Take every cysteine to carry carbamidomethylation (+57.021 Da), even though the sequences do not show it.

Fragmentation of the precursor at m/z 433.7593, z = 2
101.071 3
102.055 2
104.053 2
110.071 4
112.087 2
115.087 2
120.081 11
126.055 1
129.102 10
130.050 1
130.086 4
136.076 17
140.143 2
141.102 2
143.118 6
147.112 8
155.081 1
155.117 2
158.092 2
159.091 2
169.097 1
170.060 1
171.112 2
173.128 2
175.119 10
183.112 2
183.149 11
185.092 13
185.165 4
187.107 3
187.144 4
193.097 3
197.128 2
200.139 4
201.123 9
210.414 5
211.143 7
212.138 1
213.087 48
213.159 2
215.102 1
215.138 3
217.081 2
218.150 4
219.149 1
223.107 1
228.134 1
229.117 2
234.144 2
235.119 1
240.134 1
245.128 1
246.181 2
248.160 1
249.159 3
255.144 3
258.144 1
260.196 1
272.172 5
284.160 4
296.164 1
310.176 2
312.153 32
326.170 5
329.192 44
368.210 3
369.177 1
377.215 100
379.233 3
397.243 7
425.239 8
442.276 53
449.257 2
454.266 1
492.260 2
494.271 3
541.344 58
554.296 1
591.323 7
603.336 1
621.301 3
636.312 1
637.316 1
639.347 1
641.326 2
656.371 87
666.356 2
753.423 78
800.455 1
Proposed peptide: IPDVIGPR [very likely, 90%]; alternatively LPDVIGPR [long shot, 10%]
Modified residues: none; Explained intensity: 77%; Bond coverage: 7 of 7; Neutral mass: 865.504 Da; Stretches of unproven order: none
Assignments, taking the likeliest candidate: 377.215 (y7^2+), 656.371 (y6), 753.423 (y7), 541.344 (y5), 442.276 (y4), 213.087 (internal PD), 329.192 (y3), 312.153 (internal PDV), 185.092 (internal PD-CO), 183.149 (a2), 175.119 (y1), 425.239 (b4), 397.243 (a4), 211.143 (b2), 143.118 (internal IG-CO), 272.172 (y2), 326.170 (b3), 185.165 (internal VI-CO), 187.107 (internal DV-CO), 255.144 (y2-NH3), 368.210 (y7-H2O^2+), 158.092 (y1-NH3), 112.087 (Imm-R-NH3), 171.112 (internal IG), 213.159 (internal VI), 155.081 (internal GP), 639.347 (y6-NH3), 215.102 (internal DV)

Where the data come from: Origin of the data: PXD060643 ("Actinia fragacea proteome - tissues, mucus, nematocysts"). Source organism: Actinia fragacea. Proteolysis was carried out with trypsin. The experiment used Q Exactive HF as its mass spectrometer.